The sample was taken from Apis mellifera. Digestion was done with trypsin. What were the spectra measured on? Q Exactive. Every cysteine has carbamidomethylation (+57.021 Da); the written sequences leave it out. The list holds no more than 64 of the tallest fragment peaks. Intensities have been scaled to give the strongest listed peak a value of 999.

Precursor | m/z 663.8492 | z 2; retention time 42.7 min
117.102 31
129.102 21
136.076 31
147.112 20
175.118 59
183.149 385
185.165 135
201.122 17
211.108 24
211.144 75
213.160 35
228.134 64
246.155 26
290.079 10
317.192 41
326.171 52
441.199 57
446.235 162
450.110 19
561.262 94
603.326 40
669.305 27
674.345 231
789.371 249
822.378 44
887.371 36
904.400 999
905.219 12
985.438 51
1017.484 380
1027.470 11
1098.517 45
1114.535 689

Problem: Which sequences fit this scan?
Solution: IVPIDDLDEAAR
Probability correct: 99%

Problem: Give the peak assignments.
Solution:
mz,ion
175.118,y1
183.149,int(PI-CO)
185.165,a2
211.144,int(PI)
213.160,b2
246.155,y2
317.192,y3
326.171,int(PID)
441.199,int(PIDD)
446.235,y4
561.262,y5
669.305,int(PIDDLD)
674.345,y6
789.371,y7
887.371,y8-NH3
904.400,y8
1017.484,y9
1114.535,y10